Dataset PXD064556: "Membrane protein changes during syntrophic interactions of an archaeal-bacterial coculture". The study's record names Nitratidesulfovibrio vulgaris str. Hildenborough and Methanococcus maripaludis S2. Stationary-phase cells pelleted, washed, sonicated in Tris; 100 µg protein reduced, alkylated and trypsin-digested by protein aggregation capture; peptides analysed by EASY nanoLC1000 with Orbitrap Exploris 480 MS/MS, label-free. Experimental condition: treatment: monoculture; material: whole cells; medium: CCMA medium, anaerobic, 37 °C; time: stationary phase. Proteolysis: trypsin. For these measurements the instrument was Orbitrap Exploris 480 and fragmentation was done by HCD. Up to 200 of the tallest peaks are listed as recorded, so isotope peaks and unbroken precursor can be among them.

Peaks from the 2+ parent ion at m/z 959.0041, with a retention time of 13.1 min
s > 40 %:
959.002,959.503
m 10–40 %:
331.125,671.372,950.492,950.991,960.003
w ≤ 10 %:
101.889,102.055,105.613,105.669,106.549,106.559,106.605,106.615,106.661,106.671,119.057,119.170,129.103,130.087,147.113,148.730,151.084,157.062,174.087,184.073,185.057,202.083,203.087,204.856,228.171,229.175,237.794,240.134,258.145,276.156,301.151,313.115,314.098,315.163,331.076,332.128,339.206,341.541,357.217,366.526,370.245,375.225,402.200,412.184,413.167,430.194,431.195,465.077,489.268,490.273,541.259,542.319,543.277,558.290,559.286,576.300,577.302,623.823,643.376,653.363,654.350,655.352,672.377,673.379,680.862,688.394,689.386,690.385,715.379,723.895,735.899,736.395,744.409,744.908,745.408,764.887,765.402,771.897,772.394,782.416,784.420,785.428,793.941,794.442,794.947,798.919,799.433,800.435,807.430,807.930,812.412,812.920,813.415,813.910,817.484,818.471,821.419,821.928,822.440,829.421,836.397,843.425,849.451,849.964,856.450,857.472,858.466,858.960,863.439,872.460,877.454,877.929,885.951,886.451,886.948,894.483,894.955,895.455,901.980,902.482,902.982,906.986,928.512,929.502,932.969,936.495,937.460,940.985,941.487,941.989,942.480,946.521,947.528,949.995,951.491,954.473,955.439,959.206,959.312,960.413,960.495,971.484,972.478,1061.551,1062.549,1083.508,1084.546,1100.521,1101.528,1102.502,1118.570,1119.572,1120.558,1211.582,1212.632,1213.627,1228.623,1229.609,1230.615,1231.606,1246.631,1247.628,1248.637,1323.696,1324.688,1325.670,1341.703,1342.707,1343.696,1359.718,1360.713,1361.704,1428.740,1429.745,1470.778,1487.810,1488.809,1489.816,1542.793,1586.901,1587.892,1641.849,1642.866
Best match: NSEVKIQGDEKISNVEK (very high)
Modifications: none
Precursor mass error: +4.5 ppm
Share of listed intensity explained: 88%
Bonds covered: 16 of 16
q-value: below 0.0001
Precursor neutral mass: 1915.994 Da
Residues the ladder does not order: none
What each peak is:
p^2+ M+1: 959.503
p^2+: 959.002
p^2+ M+2: 960.003
p-NH3^2+: 950.492
p-NH3^2+ M+1: 950.991
b6: 671.372
b3: 331.125
b4: 430.194
y11: 1246.631
y10: 1118.570
y12: 1359.718
b2: 202.083
y5: 576.300
y11-NH3: 1229.609
y12 M+1: 1360.713
p-NH3^2+ M+2: 951.491
y14^2+ M+1: 794.442
b7: 799.433
y11 M+1: 1247.628
y13^2+: 744.409
p-H2O^2+: 949.995
y10 M+1: 1119.572
y13: 1487.810
y8: 946.521
y13^2+ M+1: 744.908
y1-H2O: 129.103
y13 M+1: 1488.809
b6 M+1: 672.377
y14^2+: 793.941
b9: 971.484
b16^2+ M+1: 886.451
y11-NH3 M+1: 1230.615
b12: 1341.703
y2: 276.156
b11: 1228.623
b16^2+: 885.951
y6: 689.386
b6-H2O: 653.363
b12 M+1: 1342.707
int(VK): 228.171
b5: 558.290
b7 M+1: 800.435
b3-H2O: 313.115
b10: 1100.521
b6-NH3: 654.350
b10 M+1: 1101.528
y4: 489.268
y3: 375.225
y8 M+1: 947.528
b4-NH3: 413.167
b3 M+1: 332.128
b4 M+1: 431.195
b4-H2O: 412.184
y5 M+1: 577.302
y16^2+ M+1: 902.482
y7: 817.484
y2-H2O: 258.145
b12-NH3: 1324.688
b16^2+ M+2: 886.948
y14^2+ M+2: 794.947
y15^2+: 858.466
y11 M+2: 1248.637
a4: 402.200
imm(E): 102.055
b12-H2O: 1323.696
a6: 643.376
y9: 1061.551
y14-NH3^2+: 785.428
y13 M+2: 1489.816
b15-NH3^2+: 812.920
y16^2+: 901.980
b15 M+1: 1642.866
b14: 1542.793
y13^2+ M+2: 745.408
b15-NH3^2+ M+1: 813.415
b2-H2O: 184.073
y9 M+1: 1062.549
b15: 1641.849
y1: 147.113
b14^2+ M+1: 772.394
b6-NH3 M+1: 655.352
y13-NH3^2+: 735.899
y13-NH3^2+ M+1: 736.395
b13: 1428.740
b2-NH3: 185.057
y16^2+ M+2: 902.982
b3-NH3: 314.098
a2: 174.087
b5-NH3: 541.259
y6 M+1: 690.385
b10-NH3: 1083.508
b6 M+2: 673.379
b8: 856.450
y11^2+: 623.823
y8-H2O: 928.512
b15-NH3^2+ M+2: 813.910
int(SNV): 301.151
y8-NH3: 929.502
y13-NH3: 1470.778
b13 M+1: 1429.745
b2 M+1: 203.087
b14^2+: 771.897
y4 M+1: 490.273
y3-H2O: 357.217
int(KIQ): 370.245
y1-NH3: 130.087
int(VK) M+1: 229.175